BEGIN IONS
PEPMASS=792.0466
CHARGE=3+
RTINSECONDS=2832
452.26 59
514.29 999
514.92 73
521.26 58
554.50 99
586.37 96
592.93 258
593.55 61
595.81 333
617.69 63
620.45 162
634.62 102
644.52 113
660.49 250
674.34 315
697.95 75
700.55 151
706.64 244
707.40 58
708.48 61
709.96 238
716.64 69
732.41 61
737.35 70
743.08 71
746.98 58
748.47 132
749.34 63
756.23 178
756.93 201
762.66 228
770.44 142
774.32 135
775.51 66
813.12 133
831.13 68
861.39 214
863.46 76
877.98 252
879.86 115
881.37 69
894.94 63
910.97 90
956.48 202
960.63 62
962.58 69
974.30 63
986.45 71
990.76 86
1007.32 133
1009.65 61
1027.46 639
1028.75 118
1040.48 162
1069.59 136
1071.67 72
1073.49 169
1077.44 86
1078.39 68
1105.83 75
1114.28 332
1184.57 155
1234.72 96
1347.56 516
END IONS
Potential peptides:
- LDDEIKELLDYPC(cam)DTPYFK	confident
Theoretical neutral mass: 2373.1086 Da; Mass error: +3.9 ppm; Share of listed intensity explained: 49%; Cleavages seen: 10 of 18; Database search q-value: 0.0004; Stretches of unproven order: L1-D2, D3-I5, E7-L8, P12-C13, D14-T15, P16-F18
Annotation: 514.29 is y8++, 1027.46 is y8+, 1347.56 is b11+, 595.81 is y9++, 1114.28 is b18++, 674.34 is b11++, 592.93 is b10++, 709.96 is y11++, 956.48 is b8+, 1073.49 is y17++, 1184.57 is b10+, 770.44 is y6+, 1069.59 is b9+, 586.37 is b5+, 910.97 is b15++, 831.13 is y13++, 894.94 is y14++

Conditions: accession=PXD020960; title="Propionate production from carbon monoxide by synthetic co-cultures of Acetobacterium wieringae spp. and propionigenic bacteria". Organisms in this study: Acetobacterium wieringae and Anaerotignum neopropionicum DSM 3847. Sample conditions: strain: Acetobacterium wieringae strain JM + Anaerotignum neopropionicum DSM 3847; material: cell pellet; treatment: carbon monoxide with 20 mM acetate; medium: basal medium with 1 mM formate, 0.1 g/L yeast extract, 20 mM acetate, CO/N2/CO2 (50:30:20) headspace; time: day 15; extract: SDS lysate, in-gel trypsin digest; fraction: gel slice 2. Digested with trypsin. Fragment spectra were generated by CID and measured on LTQ Orbitrap. MS2 resolution: low (0.5 m/z tolerance).